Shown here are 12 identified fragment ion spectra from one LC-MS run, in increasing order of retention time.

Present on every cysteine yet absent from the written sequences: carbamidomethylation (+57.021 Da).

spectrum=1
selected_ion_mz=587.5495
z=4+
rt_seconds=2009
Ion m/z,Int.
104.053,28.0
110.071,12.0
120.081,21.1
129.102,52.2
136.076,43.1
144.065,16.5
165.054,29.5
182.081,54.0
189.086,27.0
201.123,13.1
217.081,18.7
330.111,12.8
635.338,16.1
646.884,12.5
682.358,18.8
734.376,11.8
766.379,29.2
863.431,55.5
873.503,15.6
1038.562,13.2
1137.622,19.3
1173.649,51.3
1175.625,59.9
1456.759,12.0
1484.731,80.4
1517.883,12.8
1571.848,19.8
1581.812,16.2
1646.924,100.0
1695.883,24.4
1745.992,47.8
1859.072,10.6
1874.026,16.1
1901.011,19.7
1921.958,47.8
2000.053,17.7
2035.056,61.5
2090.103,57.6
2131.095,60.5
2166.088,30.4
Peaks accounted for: 182.081: y1 +Y, 766.379: y6, 863.431: y7 +P, 1901.011: y18, 2000.053: y19 +V, 2131.095: y20 +M, 217.081: b2 +DT, 1484.731: b15, 1581.812: b16 +P, 1921.958: b19 +PKD, 2035.056: b20 +L, 2166.088: b21 +M, 330.111: b3-H2O, 189.086: a2, 1456.759: a15, 682.358: int. PPKDLM, 104.053: imm. M, 136.076: imm. Y
Leading candidate: DTMVKEQKGKGPGGAPPKDLMY
Chance of being right: 0.90
Error: -1.0 ppm; Precursor neutral mass: 2346.169 Da

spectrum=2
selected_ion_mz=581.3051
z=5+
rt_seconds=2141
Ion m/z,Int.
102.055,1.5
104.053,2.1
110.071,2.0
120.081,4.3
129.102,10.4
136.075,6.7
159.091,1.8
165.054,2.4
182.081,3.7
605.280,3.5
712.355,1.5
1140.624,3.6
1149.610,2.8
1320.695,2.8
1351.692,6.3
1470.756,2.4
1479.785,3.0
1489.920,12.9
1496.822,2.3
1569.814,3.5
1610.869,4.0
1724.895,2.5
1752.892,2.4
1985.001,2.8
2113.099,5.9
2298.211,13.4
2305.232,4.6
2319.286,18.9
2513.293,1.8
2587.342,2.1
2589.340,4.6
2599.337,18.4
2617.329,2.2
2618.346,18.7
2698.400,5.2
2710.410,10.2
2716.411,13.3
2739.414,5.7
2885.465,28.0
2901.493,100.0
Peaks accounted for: 182.081: y1 +Y, 1351.692: y11, 1479.785: y12 +K, 1985.001: y16, 2113.099: y17 +K, 2298.211: y19 +GK, 1149.610: y19^2, 2716.411: y22 +FRD, 605.280: b4, 712.355: b11^2, 1752.892: y14-H2O, 2698.400: y22-H2O, 2589.340: b21-NH3, 102.055: imm. E, 120.081: imm. F, 136.075: imm. Y, 159.091: imm. W
Leading candidate: WFRDGKKVDQYKGKRDLESLRDY
Chance of being right: 0.90
Error: +0.2 ppm; Precursor neutral mass: 2901.489 Da

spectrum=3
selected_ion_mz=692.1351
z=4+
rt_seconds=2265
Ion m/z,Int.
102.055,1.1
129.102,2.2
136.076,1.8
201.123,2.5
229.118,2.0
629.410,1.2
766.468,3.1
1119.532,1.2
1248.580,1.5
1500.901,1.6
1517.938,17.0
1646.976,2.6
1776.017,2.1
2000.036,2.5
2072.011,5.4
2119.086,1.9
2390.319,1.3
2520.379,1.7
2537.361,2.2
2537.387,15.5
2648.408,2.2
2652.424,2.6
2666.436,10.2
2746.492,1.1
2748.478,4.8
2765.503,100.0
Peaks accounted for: 629.410: y5, 766.468: y6 +H, 1517.938: y13, 1646.976: y14 +E, 1776.017: y15 +E, 2390.319: y20, 2537.387: y21 +F, 2666.436: y22 +E, 229.118: b2 +VE, 1119.532: b9, 1248.580: b10 +E, 2000.036: b17, 1500.901: y13-NH3, 2520.379: y21-NH3, 2648.408: y22-H2O, 2119.086: b18-H2O, 201.123: a2, 2765.503: prec, 102.055: imm. E
Leading candidate: VEFTREVEEEPGLRSLKHNKRVL
Chance of being right: 0.90
Error: +4.7 ppm; Precursor neutral mass: 2764.511 Da

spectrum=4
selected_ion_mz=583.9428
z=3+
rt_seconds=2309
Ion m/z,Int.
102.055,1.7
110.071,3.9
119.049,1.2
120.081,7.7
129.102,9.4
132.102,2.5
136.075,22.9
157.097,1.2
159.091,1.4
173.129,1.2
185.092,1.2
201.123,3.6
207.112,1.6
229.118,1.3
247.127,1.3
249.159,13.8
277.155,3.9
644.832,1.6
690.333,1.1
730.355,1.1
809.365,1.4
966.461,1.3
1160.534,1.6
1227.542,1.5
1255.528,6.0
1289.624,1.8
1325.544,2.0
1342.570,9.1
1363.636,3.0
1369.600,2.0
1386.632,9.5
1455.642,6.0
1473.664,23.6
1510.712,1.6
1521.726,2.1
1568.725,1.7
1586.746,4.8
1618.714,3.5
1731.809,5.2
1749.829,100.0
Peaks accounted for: 132.102: y1 +L, 247.127: y2 +D, 1160.534: y9, 1386.632: y11 +PE, 1473.664: y12 +S, 1586.746: y13 +L, 277.155: b2 +YL, 1618.714: b13, 229.118: y2-H2O, 1369.600: y11-NH3, 1455.642: y12-H2O, 1568.725: y13-H2O, 249.159: a2, 102.055: imm. E, 136.075: imm. Y
Leading candidate: YLSPECKKYYGNDL
Chance of being right: 0.90
Error: -0.8 ppm; Precursor neutral mass: 1748.807 Da

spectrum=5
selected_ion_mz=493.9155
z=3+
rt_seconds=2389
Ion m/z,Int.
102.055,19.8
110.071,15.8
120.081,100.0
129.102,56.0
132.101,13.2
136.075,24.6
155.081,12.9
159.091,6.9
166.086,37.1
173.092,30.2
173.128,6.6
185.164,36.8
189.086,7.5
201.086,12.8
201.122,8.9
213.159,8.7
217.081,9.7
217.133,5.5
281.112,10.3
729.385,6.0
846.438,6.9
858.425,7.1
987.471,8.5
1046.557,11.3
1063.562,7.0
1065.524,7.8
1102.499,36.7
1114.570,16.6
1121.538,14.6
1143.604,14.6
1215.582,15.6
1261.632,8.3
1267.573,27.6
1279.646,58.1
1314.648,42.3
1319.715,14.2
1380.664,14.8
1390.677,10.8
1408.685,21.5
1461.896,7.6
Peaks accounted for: 166.086: y1 +F, 281.112: y2 +D, 1279.646: y11, 1408.685: y12 +E, 201.086: b2 +AE, 1314.648: b12, 1046.557: y9-NH3, 1261.632: y11-H2O, 1390.677: y12-H2O, 173.092: a2, 185.164: int. VI-CO, 189.086: int. ES-CO, 213.159: int. VI, 217.081: int. ES, 102.055: imm. E, 120.081: imm. F
Leading candidate: AESEEAKKVINDF
Chance of being right: 0.90
Error: -0.4 ppm; Precursor neutral mass: 1478.725 Da

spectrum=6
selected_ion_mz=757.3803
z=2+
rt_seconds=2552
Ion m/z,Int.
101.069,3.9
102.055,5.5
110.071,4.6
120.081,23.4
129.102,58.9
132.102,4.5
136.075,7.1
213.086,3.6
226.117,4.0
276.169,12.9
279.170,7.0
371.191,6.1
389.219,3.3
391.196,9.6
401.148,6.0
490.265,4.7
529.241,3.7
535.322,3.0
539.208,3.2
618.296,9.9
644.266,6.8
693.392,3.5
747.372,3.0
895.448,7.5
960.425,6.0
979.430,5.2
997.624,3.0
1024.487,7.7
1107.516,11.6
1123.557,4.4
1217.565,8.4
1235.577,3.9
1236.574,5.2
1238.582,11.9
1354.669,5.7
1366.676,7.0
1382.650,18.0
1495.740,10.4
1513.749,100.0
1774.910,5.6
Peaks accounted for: 132.102: y1 +L, 279.170: y2 +F, 535.322: y4 +KQ, 693.392: y6 +SA, 895.448: y8 +SD, 1024.487: y9 +E, 1123.557: y10 +V, 1238.582: y11 +D, 1366.676: y12 +K, 276.169: b2 +FK, 391.196: b3 +D, 490.265: b4 +V, 979.430: b9, 1107.516: b10 +K, 1235.577: b11 +Q, 618.296: b11^2, 1382.650: b12 +F, 389.219: y3-H2O, 1217.565: b11-H2O, 1513.749: prec, 101.069: imm. Q, 102.055: imm. E, 120.081: imm. F, 1236.574: b11+i
Leading candidate: FKDVESDSAKQFL
Chance of being right: 0.99
Error: +0.0 ppm; Precursor neutral mass: 1512.746 Da

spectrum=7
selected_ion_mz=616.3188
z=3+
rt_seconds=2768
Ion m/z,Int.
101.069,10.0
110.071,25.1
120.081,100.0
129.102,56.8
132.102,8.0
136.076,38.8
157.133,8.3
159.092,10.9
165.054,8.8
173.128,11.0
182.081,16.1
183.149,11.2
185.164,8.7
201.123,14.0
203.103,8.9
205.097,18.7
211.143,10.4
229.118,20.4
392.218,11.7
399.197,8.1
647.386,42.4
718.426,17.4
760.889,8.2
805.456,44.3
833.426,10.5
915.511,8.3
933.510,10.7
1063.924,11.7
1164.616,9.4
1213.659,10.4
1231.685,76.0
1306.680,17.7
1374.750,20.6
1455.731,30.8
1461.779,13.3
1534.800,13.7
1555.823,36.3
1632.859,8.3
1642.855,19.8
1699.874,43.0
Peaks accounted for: 182.081: y1 +Y, 392.218: y3 +PL, 1555.823: y12, 1642.855: y13 +S, 1699.874: y14 +G, 205.097: b2 +FG, 1455.731: b12, 1306.680: b11-H2O, 183.149: int. PI-CO, 211.143: int. PI, 101.069: imm. Q, 110.071: imm. H, 120.081: imm. F, 136.076: imm. Y
Leading candidate: FGSPIRQLCKHMPLY
Chance of being right: 0.90
Error: -2.0 ppm; Precursor neutral mass: 1845.935 Da

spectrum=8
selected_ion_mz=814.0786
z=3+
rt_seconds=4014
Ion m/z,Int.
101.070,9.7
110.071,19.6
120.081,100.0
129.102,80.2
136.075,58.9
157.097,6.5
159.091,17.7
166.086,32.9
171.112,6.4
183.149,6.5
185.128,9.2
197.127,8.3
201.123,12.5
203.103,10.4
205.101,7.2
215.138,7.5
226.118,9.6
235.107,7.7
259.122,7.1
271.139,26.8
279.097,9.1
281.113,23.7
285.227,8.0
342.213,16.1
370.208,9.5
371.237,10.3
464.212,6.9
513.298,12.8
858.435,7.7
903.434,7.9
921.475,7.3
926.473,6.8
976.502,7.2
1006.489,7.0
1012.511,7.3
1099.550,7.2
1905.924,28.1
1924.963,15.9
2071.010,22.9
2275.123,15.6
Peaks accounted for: 166.086: y1 +F, 281.113: y2 +D, 2071.010: y17, 157.097: b2 +VG, 271.139: b3 +N, 370.208: b4 +V, 2275.123: b20, 1905.924: y16-H2O, 129.102: a2, 342.213: a4, 201.123: int. LS, 279.097: int. YD, 120.081: imm. F, 136.075: imm. Y
Leading candidate: VGNVFELNFKNVKLSSGYYDF
Chance of being right: 0.90
Error: +1.2 ppm; Precursor neutral mass: 2439.214 Da

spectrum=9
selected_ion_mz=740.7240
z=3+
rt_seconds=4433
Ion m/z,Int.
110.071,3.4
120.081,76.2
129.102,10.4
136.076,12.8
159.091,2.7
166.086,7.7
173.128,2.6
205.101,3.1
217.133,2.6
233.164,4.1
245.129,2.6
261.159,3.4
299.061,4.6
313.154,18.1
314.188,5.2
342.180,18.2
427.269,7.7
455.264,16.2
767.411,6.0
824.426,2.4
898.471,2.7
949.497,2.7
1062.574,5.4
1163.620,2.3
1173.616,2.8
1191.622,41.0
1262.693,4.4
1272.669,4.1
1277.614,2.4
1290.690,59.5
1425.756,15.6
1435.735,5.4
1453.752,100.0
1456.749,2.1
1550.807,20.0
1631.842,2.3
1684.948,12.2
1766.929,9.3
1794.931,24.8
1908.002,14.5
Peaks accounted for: 166.086: y1 +F, 313.154: y2 +F, 767.411: y6, 949.497: b8, 1062.574: b9 +L, 1191.622: b10 +E, 1290.690: b11 +V, 1453.752: b12 +Y, 1550.807: b13 +P, 824.426: b14^2 +P, 1794.931: b15 +F, 1908.002: b16 +L, 1173.616: b10-H2O, 1272.669: b11-H2O, 1435.735: b12-H2O, 1163.620: a10, 1262.693: a11, 1425.756: a12, 1766.929: a15, 217.133: int. PF-CO, 233.164: int. FL-CO, 245.129: int. PF, 261.159: int. FL, 342.180: int. PPF, 455.264: int. PPFL, 110.071: imm. H, 120.081: imm. F, 136.076: imm. Y
Leading candidate: IQRAHQNTLEVYPPFLFF
Chance of being right: 0.99
Error: -1.2 ppm; Precursor neutral mass: 2219.150 Da

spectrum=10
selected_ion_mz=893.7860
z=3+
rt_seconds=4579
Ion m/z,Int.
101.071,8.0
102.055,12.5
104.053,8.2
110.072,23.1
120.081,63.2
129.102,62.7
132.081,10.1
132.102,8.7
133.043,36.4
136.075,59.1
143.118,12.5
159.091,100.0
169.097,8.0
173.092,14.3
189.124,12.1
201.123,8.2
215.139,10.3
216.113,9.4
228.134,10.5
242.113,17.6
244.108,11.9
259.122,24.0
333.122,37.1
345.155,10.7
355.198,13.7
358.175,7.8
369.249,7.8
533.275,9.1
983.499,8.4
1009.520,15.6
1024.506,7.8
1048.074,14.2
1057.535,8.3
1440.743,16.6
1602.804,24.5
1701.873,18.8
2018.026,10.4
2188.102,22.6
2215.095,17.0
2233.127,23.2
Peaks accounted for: 132.102: y1 +L, 189.124: y2 +G, 533.275: y5 +TGW, 173.092: b2 +TA, 333.122: b3 +C, 1024.506: b18^2, 345.155: int. TGW, 133.043: imm. C(cam), 136.075: imm. Y, 159.091: imm. W
Leading candidate: TACLPPAGTILPRNYVCYVTGWGL
Chance of being right: 0.90
Error: +0.5 ppm; Precursor neutral mass: 2678.336 Da

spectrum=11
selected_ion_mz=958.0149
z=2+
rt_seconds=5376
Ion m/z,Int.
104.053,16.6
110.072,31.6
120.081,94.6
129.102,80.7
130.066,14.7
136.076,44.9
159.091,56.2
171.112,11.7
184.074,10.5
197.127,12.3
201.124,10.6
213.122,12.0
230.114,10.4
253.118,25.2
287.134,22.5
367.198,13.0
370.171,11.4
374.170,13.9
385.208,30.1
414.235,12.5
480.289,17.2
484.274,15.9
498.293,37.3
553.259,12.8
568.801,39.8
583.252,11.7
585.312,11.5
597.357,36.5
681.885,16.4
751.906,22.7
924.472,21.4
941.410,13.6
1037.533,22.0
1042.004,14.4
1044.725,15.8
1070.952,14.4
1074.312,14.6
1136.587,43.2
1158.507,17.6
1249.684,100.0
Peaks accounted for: 253.118: y2 +SF, 553.259: y6, 751.906: y14^2, 213.122: b2 +[+42.0106]-AV, 1037.533: b9, 1136.587: b10 +V, 568.801: b10^2, 1249.684: b11 +L, 681.885: b12^2 +L, 201.124: int. LS, 230.114: int. TGA, 287.134: int. GAAS, 120.081: imm. F, 136.076: imm. Y
Leading candidate: [+42.0106]-AVLSKEYGFVLLTGAASF
Chance of being right: 0.90
Error: +0.7 ppm; Precursor neutral mass: 1914.015 Da

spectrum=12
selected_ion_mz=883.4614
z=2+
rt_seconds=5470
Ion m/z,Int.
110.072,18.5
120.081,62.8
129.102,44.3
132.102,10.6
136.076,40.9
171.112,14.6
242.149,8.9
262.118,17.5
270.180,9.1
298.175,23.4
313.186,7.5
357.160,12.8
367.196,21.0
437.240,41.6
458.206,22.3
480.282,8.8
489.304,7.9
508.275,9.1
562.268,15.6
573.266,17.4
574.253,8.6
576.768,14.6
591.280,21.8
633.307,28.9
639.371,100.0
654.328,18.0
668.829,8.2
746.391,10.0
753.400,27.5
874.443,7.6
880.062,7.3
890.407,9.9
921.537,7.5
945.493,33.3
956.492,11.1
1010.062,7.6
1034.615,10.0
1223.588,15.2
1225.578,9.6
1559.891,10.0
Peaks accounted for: 132.102: y1 +L, 639.371: y6, 298.175: b3 +[+42.0106]-AAL, 458.206: b4 +C, 956.492: b9, 654.328: b6-H2O, 270.180: a3, 437.240: int. PPLE, 508.275: int. PPLEA
Leading candidate: [+42.0106]-AALCLTVNAGNPPLEAL
Chance of being right: 0.90
Error: +0.1 ppm; Precursor neutral mass: 1764.908 Da

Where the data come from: Sample from Mus musculus. The study asks whether raised plasma GLP-1 and PYY after bariatric surgery come from changes in gut hormone production. Peptides were profiled in stomach, intestinal regions and pancreas of mice after vertical sleeve gastrectomy or sham surgery. Sample conditions: extract: 80% acetonitrile supernatant, HLB solid phase extraction, reduced and alkylated peptides. The peptides were analyzed without enzymatic digestion. Instrument used: Q Exactive.